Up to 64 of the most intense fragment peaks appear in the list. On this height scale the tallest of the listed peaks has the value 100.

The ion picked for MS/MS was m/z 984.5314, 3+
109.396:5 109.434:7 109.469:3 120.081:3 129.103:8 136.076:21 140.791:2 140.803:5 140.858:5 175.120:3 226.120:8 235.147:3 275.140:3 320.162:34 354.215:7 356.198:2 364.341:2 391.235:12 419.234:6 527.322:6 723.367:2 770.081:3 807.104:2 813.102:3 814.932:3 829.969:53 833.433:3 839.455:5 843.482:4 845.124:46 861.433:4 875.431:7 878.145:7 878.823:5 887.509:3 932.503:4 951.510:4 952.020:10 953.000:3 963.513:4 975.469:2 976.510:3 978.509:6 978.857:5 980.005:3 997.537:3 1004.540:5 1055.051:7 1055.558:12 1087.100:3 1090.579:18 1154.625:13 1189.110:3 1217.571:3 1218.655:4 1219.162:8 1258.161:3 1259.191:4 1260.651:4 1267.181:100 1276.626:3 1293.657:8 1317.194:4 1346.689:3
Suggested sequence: VGYVPQKATSFDVRFPATVEEVVLSGR
Certainty: 90%
Competing matches: none in contention
Modified residues: none; Calculated mass: 2950.5553 Da; Precursor mass error: +5.8 ppm; Share of listed intensity explained: 69%; Backbone bonds with an ion: 11 of 26; Protein match: Zinc transport system ATP-binding protein (SAMN02745219_02044, A0A1M6HM02); Location: 77-103; Measured neutral mass: 2950.572 Da; Residues the ladder does not order: G2-Y3, S10-D12, V13-A17, T18-G26
Fragment ions:
175.120 → y1
829.969 → y15++
1004.540 → y18++
1055.051 → y19++
1090.579 → y20++
1154.625 → y21++
1218.655 → y22++
1267.181 → y23++
878.145 → y24+++
951.510 → y26+++
320.162 → b3
419.234 → b4
843.482 → b8
1293.657 → b12
932.503 → b17++
952.020 → y17-H2O++
1258.161 → y23-H2O++
1276.626 → b12-NH3
839.455 → b15-H2O++
129.103 → a2
391.235 → a4
978.857 → precursor-NH3+++
226.120 → internal-PQ
354.215 → internal-PQK
120.081 → imm F
136.076 → imm Y
1055.558 → y19++ isotope
1219.162 → y22++ isotope

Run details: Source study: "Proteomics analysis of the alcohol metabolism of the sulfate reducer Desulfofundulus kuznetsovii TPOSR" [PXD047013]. Biological source: Desulfofundulus sp. TPOSR. The sample: strain: TPOSR (DSM 110707); genome: GCF_011393055.1; material: cells; treatment: lactate (20 mM) as electron donor; time: mid-exponential phase. Digestion enzyme: trypsin. How were the spectra acquired? On Orbitrap Exploris 480, using HCD.